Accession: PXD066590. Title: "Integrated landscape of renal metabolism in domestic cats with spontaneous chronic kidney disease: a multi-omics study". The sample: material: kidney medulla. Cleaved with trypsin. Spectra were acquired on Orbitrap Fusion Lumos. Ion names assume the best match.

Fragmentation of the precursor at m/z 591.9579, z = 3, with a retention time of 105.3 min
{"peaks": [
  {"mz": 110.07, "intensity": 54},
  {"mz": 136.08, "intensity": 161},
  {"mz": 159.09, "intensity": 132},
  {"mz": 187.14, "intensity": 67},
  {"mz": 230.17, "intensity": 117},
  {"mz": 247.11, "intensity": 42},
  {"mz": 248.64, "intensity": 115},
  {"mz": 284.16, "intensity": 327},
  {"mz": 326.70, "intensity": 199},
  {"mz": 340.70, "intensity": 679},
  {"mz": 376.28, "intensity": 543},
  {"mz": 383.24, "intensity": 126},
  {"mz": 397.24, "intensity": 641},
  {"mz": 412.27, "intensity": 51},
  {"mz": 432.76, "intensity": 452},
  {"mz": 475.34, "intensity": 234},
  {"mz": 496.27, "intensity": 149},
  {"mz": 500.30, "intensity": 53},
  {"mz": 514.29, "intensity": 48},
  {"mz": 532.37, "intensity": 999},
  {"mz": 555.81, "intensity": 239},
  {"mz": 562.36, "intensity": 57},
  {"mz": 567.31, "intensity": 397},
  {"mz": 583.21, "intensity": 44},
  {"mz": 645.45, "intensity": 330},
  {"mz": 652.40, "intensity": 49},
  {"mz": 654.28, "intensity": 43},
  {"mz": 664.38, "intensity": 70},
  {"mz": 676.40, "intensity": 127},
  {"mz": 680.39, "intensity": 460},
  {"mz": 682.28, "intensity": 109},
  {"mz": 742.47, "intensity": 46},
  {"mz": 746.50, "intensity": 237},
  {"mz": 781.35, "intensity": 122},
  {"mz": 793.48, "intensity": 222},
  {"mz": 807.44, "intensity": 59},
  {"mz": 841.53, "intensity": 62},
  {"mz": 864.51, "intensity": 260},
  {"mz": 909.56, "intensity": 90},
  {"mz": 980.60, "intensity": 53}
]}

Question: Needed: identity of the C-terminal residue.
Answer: The residue is lysine (K).

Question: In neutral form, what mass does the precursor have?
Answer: Subtract 1.00728 from the m/z and multiply the result by 3: 1772.852 Da.

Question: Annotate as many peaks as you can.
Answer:
110.07	imm(H)
159.09	imm(W)
230.17	tag ion
376.28	y1
562.36	y2
583.21	b6
654.28	a7
676.40	y3
682.28	b7
781.35	b8
807.44	y4

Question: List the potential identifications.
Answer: HGTDDGVVWMNWK(+229.16) 0.99

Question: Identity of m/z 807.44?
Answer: Peak m/z 807.44 -> y4: the last 4 residues (MNWK), charge 1+.

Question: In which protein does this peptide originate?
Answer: Fibrinogen beta chain (FGB, A0ABI7Z0Z5), residues 499 to 511.

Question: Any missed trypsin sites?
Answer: Zero.

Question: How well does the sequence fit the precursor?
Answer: A theoretical m/z of 591.9575 puts the error at +0.6 ppm.